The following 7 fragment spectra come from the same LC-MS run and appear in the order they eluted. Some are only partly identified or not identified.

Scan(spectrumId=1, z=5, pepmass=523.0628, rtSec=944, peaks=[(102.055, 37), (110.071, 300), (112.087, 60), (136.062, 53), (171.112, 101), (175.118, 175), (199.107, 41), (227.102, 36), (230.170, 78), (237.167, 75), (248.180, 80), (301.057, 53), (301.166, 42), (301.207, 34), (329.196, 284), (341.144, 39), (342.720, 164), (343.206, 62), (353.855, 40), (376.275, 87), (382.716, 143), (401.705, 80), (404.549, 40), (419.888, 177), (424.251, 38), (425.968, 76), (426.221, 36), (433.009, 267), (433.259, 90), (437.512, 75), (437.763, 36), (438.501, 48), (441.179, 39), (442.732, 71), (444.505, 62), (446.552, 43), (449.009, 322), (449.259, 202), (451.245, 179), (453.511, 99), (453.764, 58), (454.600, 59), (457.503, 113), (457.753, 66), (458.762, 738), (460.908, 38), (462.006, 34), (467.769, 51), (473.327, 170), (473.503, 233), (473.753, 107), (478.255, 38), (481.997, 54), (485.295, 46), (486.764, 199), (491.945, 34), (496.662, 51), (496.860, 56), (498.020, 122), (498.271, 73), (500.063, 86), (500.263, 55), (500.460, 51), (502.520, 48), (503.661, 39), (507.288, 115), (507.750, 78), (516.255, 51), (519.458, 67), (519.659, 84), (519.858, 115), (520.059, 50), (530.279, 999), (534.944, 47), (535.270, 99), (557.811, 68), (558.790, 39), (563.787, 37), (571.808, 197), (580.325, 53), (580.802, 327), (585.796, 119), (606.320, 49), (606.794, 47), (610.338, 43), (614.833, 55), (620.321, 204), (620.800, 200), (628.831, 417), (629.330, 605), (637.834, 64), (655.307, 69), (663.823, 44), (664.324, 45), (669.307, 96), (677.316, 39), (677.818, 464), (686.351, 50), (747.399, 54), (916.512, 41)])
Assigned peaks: 175.118 y1, 343.206 y3, 382.716 y6++, 451.245 y7++, 301.166 y7+++, 486.764 y8++, 530.279 y9++, 353.855 y9+++, 580.802 y10++, 629.330 y11++, 419.888 y11+++, 686.351 y12++, 301.207 b1, 342.720 b4++, 424.251 b5++, 507.750 b6++, 620.800 b8++, 677.818 b9++, 610.338 y5-NH3, 747.399 y6-NH3, 442.732 y7-NH3++, 478.255 y8-NH3++, 620.321 y11-H2O++, 916.512 b6-H3PO4, 458.762 b6-H3PO4++, 507.288 b7-H3PO4++, 571.808 b8-H3PO4++, 628.831 b9-H3PO4++, 669.307 b9-NH3++, 519.458 p-H2O^5, 519.659 p-NH3^5, 171.112 internal PT-CO, 199.107 internal PT, 227.102 internal PE, 341.144 internal PEN, 102.055 imm. E, 110.071 imm. H, 112.087 imm. R-NH3, 230.170 whole tag, 519.858 p-NH3^5 isotope, 520.059 p-NH3^5 2nd isotope
Call: (tmt)-ALNRYS(ph)PENPTSAHHQRPAR (98%)
Precursor mass error: +0.3 ppm; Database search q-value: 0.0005; Observed mass: 2610.278 Da

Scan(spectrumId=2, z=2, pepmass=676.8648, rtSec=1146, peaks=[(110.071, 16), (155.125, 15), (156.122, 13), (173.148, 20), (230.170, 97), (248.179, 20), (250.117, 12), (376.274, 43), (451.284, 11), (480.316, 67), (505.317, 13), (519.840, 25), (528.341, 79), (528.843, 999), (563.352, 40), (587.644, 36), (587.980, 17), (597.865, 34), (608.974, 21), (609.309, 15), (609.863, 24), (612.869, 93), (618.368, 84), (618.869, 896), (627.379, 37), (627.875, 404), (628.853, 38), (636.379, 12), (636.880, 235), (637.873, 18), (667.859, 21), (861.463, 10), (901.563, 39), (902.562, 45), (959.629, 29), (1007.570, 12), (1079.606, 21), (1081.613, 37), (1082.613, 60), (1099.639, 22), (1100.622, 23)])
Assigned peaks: 376.274 y1, 505.317 y2, 959.629 y4, 480.316 y4++, 528.843 y5++, 519.840 y5-H2O++, 563.352 y6-H3PO4++, 627.875 p-H3PO4++, 667.859 p-H2O++, 230.170 whole tag
Call: (ac)-SS(ph)PPK(tmt)EK(tmt) (90%)
Precursor mass error: -0.3 ppm; Observed mass: 1351.715 Da

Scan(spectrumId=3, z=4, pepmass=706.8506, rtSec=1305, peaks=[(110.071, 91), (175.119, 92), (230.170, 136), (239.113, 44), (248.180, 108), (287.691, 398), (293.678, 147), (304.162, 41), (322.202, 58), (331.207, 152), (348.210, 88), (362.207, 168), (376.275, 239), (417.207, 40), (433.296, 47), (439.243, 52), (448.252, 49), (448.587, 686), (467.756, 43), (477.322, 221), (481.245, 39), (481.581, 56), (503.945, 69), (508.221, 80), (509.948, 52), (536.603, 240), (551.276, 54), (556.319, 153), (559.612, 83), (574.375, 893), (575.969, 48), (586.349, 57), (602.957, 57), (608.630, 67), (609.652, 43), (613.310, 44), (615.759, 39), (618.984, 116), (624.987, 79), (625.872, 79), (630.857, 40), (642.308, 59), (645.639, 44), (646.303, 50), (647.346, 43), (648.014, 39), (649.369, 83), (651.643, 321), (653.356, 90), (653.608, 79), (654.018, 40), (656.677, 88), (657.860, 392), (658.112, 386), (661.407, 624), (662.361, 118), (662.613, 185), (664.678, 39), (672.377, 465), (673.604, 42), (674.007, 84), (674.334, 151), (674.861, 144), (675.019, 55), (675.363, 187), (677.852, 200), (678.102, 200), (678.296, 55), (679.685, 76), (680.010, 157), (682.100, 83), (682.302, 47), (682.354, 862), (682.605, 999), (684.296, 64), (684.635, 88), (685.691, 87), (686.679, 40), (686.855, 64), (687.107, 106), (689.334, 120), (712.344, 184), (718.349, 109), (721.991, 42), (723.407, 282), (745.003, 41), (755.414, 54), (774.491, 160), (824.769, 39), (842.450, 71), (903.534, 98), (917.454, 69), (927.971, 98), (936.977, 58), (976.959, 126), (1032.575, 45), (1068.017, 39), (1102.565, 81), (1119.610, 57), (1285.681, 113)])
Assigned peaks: 376.275 y1, 477.322 y2, 574.375 y3, 287.691 y3++, 661.407 y4, 331.207 y4++, 774.491 y5, 903.534 y6, 1032.575 y7, 1119.610 y8, 586.349 b3, 293.678 b3++, 723.407 b4, 362.207 b4++, 439.243 b6++, 467.756 b7++, 630.857 b10++, 481.245 b11+++, 684.296 b16+++, 721.991 b17+++, 322.202 y4-H2O++, 1285.681 y10-H3PO4, 672.377 b11-H3PO4++, 976.959 b16-H3PO4++, 682.354 p-H3PO4++++, 110.071 imm. H, 230.170 whole tag, 481.581 b11+++ isotope, 682.605 p-H3PO4++++ isotope, 684.635 b16+++ isotope
Call: (tmt)-RAEHPGGVART(ph)PS(ph)SEEISPTK(tmt) (75%); (tmt)-RAEHPGGVART(ph)PSS(ph)EEISPTK(tmt) (25%)
The doubt is over which residue is modified.
Observed mass: 2823.373 Da

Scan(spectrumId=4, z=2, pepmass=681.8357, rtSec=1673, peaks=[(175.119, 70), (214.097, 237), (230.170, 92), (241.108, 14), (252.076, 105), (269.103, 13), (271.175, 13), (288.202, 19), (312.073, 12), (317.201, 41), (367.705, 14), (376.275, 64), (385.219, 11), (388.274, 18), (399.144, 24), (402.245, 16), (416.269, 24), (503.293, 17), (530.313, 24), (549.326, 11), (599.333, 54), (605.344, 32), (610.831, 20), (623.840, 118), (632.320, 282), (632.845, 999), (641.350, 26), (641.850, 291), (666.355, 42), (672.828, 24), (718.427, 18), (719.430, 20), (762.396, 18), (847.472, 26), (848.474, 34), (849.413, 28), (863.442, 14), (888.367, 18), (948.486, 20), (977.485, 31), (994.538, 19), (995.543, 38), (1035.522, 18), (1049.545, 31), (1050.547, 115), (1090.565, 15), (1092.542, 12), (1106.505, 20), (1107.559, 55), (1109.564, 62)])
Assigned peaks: 175.119 y1, 288.202 y2, 402.245 y3, 503.293 y4, 666.355 y5, 317.201 b1, 416.269 b2, 530.313 b3, 271.175 y2-NH3, 385.219 y3-NH3, 849.413 y7-H3PO4, 948.486 y8-H3PO4, 599.333 b4-H3PO4, 762.396 b5-H3PO4, 863.442 b6-H3PO4, 977.485 b7-H3PO4, 1090.565 b8-H3PO4, 388.274 a2, 632.845 p-H3PO4++, 672.828 p-H2O++, 230.170 whole tag
Call: (tmt)-SVNS(ph)YTNLR (99%)
Precursor mass error: +1.8 ppm; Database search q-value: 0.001; Observed mass: 1361.657 Da

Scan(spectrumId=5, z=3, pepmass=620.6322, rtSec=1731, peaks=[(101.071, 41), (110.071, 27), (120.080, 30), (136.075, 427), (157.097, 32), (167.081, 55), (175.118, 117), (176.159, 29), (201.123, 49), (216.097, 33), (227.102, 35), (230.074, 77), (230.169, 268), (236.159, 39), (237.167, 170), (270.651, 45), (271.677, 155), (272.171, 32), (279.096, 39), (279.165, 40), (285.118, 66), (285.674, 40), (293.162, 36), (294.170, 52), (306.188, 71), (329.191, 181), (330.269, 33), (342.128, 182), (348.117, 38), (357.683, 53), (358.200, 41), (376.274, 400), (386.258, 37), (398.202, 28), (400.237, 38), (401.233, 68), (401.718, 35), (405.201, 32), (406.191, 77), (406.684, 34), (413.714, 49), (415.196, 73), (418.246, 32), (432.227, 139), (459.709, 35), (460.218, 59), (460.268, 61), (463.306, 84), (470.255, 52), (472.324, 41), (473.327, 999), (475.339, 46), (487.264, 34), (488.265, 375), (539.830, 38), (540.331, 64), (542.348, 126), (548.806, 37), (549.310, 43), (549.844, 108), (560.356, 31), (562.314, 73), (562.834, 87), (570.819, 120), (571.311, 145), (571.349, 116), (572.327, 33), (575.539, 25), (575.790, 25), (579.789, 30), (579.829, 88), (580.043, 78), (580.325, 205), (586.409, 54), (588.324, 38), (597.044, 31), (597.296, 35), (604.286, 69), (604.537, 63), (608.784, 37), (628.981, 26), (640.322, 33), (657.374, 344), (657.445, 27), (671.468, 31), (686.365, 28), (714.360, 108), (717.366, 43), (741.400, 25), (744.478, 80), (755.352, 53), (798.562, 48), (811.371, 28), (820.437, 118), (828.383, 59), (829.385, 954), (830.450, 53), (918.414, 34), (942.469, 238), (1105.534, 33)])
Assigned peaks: 376.274 y1, 473.327 y2, 237.167 y2++, 640.322 y3, 755.352 y4, 918.414 y5, 459.709 y5++, 401.233 b2, 488.265 b3, 714.360 b5, 829.385 b6, 942.469 b7, 1105.534 b8, 542.348 y3-H3PO4, 271.677 y3-H3PO4++, 657.374 y4-H3PO4, 329.191 y4-H3PO4++, 820.437 y5-H3PO4, 470.255 b3-H2O, 811.371 b6-H2O, 460.268 a3, 686.365 a5, 227.102 internal PE, 279.096 internal YD, 342.128 internal PED, 136.075 imm. Y, 230.169 whole tag
Call: (tmt)-GNSPEDIYDS(ph)PK(tmt) (99%)
Precursor mass error: -0.4 ppm; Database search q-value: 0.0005; Observed mass: 1858.875 Da

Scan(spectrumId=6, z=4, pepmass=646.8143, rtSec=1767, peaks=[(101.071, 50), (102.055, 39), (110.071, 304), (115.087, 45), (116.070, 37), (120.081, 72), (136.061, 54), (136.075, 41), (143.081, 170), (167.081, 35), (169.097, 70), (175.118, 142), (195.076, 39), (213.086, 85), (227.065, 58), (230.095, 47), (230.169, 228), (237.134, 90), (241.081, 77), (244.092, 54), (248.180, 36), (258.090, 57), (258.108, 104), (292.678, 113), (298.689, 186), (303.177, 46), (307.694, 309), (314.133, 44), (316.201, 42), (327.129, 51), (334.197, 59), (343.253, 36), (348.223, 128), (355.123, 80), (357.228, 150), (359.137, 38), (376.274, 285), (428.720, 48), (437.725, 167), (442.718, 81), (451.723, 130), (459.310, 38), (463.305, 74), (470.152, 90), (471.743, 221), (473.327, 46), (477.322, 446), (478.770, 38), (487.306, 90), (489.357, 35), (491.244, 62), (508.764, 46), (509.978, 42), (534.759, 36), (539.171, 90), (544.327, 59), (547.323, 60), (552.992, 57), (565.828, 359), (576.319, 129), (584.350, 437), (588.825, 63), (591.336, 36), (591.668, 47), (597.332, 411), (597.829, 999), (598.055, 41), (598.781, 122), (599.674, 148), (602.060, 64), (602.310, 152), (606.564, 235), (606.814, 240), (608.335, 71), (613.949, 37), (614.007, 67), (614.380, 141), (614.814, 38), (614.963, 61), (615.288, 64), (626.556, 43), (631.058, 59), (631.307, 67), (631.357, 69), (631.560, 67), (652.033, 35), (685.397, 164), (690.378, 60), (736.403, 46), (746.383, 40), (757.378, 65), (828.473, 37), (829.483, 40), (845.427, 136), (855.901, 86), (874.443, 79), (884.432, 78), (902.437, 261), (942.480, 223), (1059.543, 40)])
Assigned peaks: 376.274 y1, 477.322 y2, 614.380 y3, 307.694 y3++, 357.228 y4++, 828.473 y5, 478.770 y6++, 509.978 y9+++, 552.992 y10+++, 459.310 y2-H2O, 298.689 y3-H2O++, 348.223 y4-H2O++, 241.081 b2-CH4SO, 355.123 b3-CH4SO, 470.152 b4-CH4SO, 101.071 imm. Q, 102.055 imm. E, 110.071 imm. H, 230.169 whole tag
Call: (ac)-M(ox)DNDS(ph)INEK(tmt)TLQDVHTK(tmt) (65%); (ac)-M(ox)DNDSINEK(tmt)T(ph)LQDVHTK(tmt) (30%)
The doubt is over which residue is modified.
Observed mass: 2583.228 Da

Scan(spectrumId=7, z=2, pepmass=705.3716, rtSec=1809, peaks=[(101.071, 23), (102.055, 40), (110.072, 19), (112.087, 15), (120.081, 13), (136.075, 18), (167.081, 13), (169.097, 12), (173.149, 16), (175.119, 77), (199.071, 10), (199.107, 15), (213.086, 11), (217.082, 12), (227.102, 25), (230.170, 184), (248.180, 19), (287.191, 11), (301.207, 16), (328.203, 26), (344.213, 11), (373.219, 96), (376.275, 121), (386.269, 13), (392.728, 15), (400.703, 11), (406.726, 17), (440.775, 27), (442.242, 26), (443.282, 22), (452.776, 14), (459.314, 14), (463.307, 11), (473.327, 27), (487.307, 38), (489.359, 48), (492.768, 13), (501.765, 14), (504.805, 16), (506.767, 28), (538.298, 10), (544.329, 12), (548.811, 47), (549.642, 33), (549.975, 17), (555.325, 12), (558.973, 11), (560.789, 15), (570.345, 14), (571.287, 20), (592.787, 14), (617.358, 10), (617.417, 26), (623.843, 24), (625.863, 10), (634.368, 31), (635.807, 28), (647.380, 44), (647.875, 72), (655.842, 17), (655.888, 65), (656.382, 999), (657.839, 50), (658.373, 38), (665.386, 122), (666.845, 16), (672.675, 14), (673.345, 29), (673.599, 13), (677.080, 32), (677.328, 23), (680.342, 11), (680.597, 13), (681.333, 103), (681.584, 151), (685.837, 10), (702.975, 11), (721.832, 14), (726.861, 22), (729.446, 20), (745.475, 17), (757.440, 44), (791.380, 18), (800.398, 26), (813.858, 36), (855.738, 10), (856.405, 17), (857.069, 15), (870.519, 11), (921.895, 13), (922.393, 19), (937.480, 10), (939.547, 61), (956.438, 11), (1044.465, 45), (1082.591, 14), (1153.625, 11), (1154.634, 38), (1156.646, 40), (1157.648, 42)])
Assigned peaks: 175.119 y1, 373.219 y3, 287.191 b1, 344.213 b2, 443.282 b3, 544.329 b4, 658.373 b5, 757.440 b6, 870.519 b7, 442.242 y4-H3PO4, 555.325 y5-H3PO4, 939.547 b8-H3PO4, 729.446 a6, 656.382 p-H3PO4++, 112.087 imm. R-NH3, 230.170 whole tag
Call: (tmt)-GGVTNVLS(ph)PTR (99%)
Precursor mass error: +0.6 ppm; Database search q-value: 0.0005; Observed mass: 1408.729 Da

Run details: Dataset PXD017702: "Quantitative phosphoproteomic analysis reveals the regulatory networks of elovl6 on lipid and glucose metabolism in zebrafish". In terms of species, the sample is from Danio rerio. The sample: material: liver; extract: IMAC phosphopeptide enrichment; tmt mix: wild type and elovl6 knockout livers. The enzyme used for digestion was trypsin. For these measurements the instrument was Q Exactive Plus and fragmentation was done by HCD.